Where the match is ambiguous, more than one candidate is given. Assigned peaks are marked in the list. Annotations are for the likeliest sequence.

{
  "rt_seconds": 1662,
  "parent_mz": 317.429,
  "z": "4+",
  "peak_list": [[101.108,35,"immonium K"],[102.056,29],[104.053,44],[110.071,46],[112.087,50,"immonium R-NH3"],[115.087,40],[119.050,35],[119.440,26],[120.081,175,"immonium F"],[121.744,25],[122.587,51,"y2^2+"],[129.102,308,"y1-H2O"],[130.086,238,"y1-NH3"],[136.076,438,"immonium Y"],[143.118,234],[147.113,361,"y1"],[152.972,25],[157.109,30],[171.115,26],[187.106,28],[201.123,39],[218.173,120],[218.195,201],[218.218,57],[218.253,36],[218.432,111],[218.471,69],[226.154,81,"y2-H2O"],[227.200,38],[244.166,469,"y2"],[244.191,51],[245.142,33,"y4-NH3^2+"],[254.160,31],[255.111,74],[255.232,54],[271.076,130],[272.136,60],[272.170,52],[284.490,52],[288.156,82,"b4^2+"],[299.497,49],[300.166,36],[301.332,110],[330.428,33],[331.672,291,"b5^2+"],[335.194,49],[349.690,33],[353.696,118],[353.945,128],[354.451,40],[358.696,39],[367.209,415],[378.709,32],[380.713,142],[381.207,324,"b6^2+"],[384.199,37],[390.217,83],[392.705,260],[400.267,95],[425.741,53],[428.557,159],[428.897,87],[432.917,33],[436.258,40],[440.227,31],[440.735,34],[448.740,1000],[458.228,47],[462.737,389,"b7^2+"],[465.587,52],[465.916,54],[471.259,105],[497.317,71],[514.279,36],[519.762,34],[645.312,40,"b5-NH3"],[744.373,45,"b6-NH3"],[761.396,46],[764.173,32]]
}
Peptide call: FRDRSVYVPK (0.99)
Calculated mass: 1265.6881 Da
Intensity explained: 39%
Bonds covered: 6 of 9
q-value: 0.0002
Protein match: Serine/threonine-protein kinase MRCK alpha (Cdc42bpa, Q3UU96)
Position in protein: 1195-1204

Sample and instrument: The origin of the sample is Mus musculus. Sample conditions: strain: C57BL/10J; extract: SDS lysate, MED FASP LysC and trypsin digest. The digesting enzyme was trypsin. Fragment spectra were generated by HCD and measured on Q Exactive HF.